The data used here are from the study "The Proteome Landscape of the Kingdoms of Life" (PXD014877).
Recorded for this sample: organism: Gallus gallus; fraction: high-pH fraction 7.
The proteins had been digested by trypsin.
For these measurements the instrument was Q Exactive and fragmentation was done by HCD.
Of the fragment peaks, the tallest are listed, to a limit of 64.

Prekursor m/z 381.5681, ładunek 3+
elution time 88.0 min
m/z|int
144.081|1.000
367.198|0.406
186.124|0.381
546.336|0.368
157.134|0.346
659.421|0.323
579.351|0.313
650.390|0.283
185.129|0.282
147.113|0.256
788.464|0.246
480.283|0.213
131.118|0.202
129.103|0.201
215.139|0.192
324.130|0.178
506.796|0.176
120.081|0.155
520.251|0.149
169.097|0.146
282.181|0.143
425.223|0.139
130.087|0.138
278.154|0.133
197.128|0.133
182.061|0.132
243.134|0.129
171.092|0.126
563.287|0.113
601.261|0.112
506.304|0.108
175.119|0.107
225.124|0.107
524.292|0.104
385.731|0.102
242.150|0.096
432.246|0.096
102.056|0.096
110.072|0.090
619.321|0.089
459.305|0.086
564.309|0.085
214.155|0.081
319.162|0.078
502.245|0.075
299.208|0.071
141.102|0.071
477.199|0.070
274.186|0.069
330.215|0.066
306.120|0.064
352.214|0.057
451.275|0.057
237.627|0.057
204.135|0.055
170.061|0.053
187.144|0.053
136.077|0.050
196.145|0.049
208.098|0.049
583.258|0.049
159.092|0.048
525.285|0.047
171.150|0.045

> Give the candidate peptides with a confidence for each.
LQLELSK(+57.02)VR (fairly confident)

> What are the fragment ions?
175.119 is y1+ | 274.186 is y2+ | 459.305 is y3+ | 546.336 is y4+ | 659.421 is y5+ | 330.215 is y5++ | 788.464 is y6+ | 451.275 is y7++ | 242.150 is b2+ | 385.731 is y6-H2O++ | 506.304 is y8-H2O++ | 506.796 is y8-NH3++ | 225.124 is b2-NH3+ | 579.351 is b5-H2O+ | 214.155 is a2+ | 102.056 is E immonium

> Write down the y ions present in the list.
y1, y2, y3, y4, y5, y6 and y7.